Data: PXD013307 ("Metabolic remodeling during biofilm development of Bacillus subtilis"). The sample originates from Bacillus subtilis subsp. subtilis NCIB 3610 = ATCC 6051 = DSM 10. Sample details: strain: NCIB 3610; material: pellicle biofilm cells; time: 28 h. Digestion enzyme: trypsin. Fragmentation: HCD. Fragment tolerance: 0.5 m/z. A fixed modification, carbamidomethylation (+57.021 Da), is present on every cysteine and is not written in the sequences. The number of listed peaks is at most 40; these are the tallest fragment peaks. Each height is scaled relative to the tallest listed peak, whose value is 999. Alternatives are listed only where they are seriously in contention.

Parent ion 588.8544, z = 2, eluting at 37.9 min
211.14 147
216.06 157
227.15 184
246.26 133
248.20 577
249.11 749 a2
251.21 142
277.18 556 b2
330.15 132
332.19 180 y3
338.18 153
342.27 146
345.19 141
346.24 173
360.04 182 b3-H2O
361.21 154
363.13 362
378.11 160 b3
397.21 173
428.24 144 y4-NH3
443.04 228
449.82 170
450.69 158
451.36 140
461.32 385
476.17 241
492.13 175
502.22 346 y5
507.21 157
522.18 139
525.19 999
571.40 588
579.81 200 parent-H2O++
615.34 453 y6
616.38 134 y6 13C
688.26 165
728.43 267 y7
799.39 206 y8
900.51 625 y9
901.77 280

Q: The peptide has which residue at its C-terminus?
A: K, that is, lysine.

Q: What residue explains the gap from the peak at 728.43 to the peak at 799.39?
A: The two peaks differ by 70.96; this matches alanine (A), residue mass 71.04.

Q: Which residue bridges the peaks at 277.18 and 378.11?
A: The interval measures 100.93 and matches threonine (T), residue mass 101.05.

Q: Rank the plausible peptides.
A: FETAILGLGKK (confident)

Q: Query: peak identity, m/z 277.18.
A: That peak, m/z 277.18, is b2: the first 2 residues (FE), charge 1+.